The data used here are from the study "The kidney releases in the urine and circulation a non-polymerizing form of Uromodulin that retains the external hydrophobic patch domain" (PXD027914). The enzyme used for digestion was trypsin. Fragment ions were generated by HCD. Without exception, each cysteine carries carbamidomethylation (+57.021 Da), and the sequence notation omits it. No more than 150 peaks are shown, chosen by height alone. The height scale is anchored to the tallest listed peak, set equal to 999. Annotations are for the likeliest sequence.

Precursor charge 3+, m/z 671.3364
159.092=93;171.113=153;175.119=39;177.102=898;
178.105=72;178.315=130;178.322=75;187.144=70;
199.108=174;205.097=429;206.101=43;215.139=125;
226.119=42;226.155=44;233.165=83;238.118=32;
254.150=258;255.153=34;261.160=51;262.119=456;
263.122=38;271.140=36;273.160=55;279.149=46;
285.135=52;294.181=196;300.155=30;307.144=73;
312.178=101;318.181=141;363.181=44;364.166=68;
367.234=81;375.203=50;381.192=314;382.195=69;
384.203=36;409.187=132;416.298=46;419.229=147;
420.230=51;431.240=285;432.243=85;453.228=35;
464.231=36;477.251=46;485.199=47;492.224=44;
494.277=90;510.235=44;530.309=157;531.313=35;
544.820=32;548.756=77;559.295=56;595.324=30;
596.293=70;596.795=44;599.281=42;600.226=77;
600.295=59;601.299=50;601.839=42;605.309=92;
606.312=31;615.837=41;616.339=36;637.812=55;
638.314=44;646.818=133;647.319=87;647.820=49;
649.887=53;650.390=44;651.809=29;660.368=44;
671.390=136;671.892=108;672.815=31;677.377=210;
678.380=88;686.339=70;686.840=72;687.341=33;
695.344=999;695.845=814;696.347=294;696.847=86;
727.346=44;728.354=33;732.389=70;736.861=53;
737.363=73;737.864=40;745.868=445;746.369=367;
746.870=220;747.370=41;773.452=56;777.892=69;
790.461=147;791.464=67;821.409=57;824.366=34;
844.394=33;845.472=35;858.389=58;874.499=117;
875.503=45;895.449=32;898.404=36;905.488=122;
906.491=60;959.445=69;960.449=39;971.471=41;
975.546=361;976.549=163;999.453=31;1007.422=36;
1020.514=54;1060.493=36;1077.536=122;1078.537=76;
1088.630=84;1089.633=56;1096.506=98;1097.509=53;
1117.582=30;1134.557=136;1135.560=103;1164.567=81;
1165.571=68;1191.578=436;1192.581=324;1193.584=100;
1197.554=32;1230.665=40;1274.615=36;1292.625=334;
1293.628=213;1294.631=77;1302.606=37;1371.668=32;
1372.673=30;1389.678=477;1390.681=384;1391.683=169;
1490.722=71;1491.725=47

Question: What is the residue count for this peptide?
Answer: It has 19 residues.

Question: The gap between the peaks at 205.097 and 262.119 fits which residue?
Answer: Taking the difference yields 57.022, in agreement with glycine (G), residue mass 57.021.

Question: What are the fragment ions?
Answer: 294.181 = y2 | 431.240 = y3 | 530.309 = y4 | 677.377 = y5 | 790.461 = y6 | 905.488 = y7 | 1020.514 = y8 | 1077.536 = y9 | 1134.557 = y10 | 1191.578 = y11 | 596.293 = y11++ | 1292.625 = y12 | 646.818 = y12++ | 1389.678 = y13 | 695.344 = y13++ | 1490.722 = y14 | 745.868 = y14++ | 205.097 = b2 | 262.119 = b3 | 409.187 = b4 | 1274.615 = y12-H2O | 637.812 = y12-H2O++ | 1371.668 = y13-H2O | 686.339 = y13-H2O++ | 736.861 = y14-H2O++ | 895.449 = y17-H2O++ | 605.309 = b6-H2O | 177.102 = a2 | 381.192 = a4 | 171.113 = internal-TP-CO | 187.144 = internal-IT-CO | 199.108 = internal-TP | 215.139 = internal-IT | 233.165 = internal-FI-CO | 261.160 = internal-FI | 285.135 = internal-HF | 300.155 = internal-TPT | 318.181 = internal-GFI | 384.203 = internal-FVH | 419.229 = internal-GFIT | 485.199 = internal-PTGGGD | 178.105 = a2 isotope | 206.101 = b2 isotope | 263.122 = b3 isotope | 382.195 = a4 isotope | 420.230 = internal-GFIT isotope | 432.243 = y3 isotope | 531.313 = y4 isotope | 596.795 = y11++ isotope | 606.312 = b6-H2O isotope | 638.314 = y12-H2O++ isotope | 647.319 = y12++ isotope | 647.820 = y12++ 2nd isotope | 678.380 = y5 isotope | 686.840 = y13-H2O++ isotope | 687.341 = y13-H2O++ 2nd isotope | 695.845 = y13++ isotope | 696.347 = y13++ 2nd isotope | 696.847 = y13++ 3rd isotope | 737.363 = y14-H2O++ isotope | 737.864 = y14-H2O++ 2nd isotope | 746.369 = y14++ isotope | 746.870 = y14++ 2nd isotope | 747.370 = y14++ 3rd isotope | 791.464 = y6 isotope | 906.491 = y7 isotope | 1078.537 = y9 isotope | 1135.560 = y10 isotope | 1192.581 = y11 isotope | 1193.584 = y11 2nd isotope | 1293.628 = y12 isotope | 1294.631 = y12 2nd isotope | 1372.673 = y13-H2O isotope | 1390.681 = y13 isotope | 1391.683 = y13 2nd isotope | 1491.725 = y14 isotope

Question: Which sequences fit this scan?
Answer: GFGFITPTGGGDDLFVHFK, probability 0.99

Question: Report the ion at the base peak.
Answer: Assignment for m/z 695.344: y13++, i.e. the last 13 residues (PTGGGDDLFVHFK), charge 2+.

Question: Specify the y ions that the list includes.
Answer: y2, y3, y4, y5, y6, y7, y8, y9, y10, y11, y12, y13 and y14.

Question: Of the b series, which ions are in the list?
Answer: b2, b3 and b4.